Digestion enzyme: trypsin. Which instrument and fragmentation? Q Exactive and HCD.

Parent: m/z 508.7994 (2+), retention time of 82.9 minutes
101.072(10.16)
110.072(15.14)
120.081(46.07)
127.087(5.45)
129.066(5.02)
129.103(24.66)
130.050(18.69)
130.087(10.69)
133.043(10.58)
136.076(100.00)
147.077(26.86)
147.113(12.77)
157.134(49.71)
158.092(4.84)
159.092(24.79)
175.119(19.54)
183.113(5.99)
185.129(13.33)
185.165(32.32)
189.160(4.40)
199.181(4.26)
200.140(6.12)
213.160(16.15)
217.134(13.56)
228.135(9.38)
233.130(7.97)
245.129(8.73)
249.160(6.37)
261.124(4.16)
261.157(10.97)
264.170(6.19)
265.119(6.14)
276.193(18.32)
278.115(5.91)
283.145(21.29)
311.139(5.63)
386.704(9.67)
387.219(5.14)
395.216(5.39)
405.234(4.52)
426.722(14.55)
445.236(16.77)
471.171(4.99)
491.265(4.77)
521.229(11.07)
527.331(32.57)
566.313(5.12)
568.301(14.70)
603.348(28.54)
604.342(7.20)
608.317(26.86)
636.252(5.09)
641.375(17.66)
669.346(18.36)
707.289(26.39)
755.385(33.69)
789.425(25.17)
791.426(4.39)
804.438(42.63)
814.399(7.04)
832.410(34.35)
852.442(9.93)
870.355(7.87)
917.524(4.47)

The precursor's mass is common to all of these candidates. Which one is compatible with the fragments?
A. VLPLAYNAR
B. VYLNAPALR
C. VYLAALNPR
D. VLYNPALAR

Final answer: D, VLYNPALAR.

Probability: 0.99
Interpreted peaks: imm Y 136.076, y7 804.438, y5 527.331, a2 185.165, y1 175.119, y6 641.375, b2 213.160, y5²⁺ 264.170, y1-NH3 158.092, y8 917.524